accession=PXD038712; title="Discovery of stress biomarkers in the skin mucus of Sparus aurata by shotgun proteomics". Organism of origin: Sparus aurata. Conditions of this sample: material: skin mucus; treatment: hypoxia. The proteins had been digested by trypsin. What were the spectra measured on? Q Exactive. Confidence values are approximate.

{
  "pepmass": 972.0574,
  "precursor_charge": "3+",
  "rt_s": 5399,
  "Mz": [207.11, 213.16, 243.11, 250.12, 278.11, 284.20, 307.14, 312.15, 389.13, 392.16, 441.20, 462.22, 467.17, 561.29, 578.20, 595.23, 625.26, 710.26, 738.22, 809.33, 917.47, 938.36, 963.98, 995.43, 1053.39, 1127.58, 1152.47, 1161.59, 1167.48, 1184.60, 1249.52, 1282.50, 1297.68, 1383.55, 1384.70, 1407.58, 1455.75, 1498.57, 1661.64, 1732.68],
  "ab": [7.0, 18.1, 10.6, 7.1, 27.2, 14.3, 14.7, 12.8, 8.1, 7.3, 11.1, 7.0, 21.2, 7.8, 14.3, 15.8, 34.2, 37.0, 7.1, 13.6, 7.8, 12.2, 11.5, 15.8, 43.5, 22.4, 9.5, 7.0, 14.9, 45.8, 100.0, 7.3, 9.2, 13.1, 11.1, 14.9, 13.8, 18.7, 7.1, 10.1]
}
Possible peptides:
#1 YNNYGC[Carbamidomethyl]YC[Carbamidomethyl]GLGGQGTPVDEVDQC[Carbamidomethyl]C[Carbamidomethyl]K (confidence 0.99)
Mods: carbamidomethylation on C6, carbamidomethylation on C8, carbamidomethylation on C23 and carbamidomethylation on C24
Molecular formula: C119H176N34O44S4
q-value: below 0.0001
Organism: Sparus aurata
Peaks accounted for:
* 1249.52 = y10
* 1053.39 = y8
* 710.26 = y5
* 625.26 = y10(2+)
* 278.11 = b2
* 467.17 = y3
* 595.23 = y4
* 1407.58 = y12
* 307.14 = y2
* 578.20 = y4-NH3
* 809.33 = y6
* 312.15 = internal PVD
* 938.36 = y7
* 441.20 = internal PVDE
* 243.11 = internal GGQ
* 1152.47 = y9
* 392.16 = b3
* 250.12 = a2
Likely interfering peptide: LVAYDTDGDGDFDVEDAK, 2+, precursor 972.92. Ions: b2 213.16, b3 284.20, y4 462.22, y5 561.29, y9 995.43, y11 1167.48, y12 1282.50, y13 1383.55, y14 1498.57, y15 1661.64, y16 1732.68